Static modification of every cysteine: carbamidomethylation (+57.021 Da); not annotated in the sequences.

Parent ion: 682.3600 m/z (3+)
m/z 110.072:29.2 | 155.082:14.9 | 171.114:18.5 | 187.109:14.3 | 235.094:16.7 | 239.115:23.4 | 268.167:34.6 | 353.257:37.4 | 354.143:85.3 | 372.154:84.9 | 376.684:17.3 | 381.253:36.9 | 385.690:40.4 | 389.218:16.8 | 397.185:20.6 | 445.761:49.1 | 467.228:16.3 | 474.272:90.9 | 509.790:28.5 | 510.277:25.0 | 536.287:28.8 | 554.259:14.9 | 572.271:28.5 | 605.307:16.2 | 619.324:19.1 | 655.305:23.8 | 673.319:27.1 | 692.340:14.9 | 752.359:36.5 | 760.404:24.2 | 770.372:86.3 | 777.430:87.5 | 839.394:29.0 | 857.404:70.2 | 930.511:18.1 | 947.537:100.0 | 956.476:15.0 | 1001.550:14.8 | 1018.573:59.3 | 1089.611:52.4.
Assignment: LPGIPQGNLGAAVSPTSIHTD (95%)
Chemical formula: C89H145N25O30 | Calculated monoisotopic mass: 2044.0589 Da | Error: -0.4 ppm | Protein: Transcription factor SOX-5 (SOX5, P35711) | Location: 357-377 | Measured neutral mass: 2044.058 Da | Order not shown by the fragments: L1-G3, P5-N8, L9-G10, S17-I18, T20-D21
Fragment assignments: 110.072 [Imm-H] | 155.082 [internal PG] | 171.114 [internal GI] | 187.109 [internal VS] | 235.094 [y2] | 239.115 [internal HT] | 268.167 [b3] | 353.257 [a4] | 354.143 [y3-H2O] | 372.154 [y3] | 376.684 [y7-H2O(2+)] | 381.253 [b4] | 385.690 [y7(2+)] | 397.185 [internal PQGN] | 467.228 [y4-H2O] | 536.287 [internal PTSIH] | 554.259 [y5-H2O] | 572.271 [y5] | 655.305 [y6-H2O] | 673.319 [y6] | 752.359 [y7-H2O] | 760.404 [b8-NH3] | 770.372 [y7] | 777.430 [b8] | 839.394 [y8-H2O] | 857.404 [y8] | 930.511 [b10-NH3] | 947.537 [b10] | 956.476 [y9] | 1001.550 [b11-NH3] | 1018.573 [b11] | 1089.611 [b12]

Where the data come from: The material is from Homo sapiens. Fragmentation was carried out by HCD.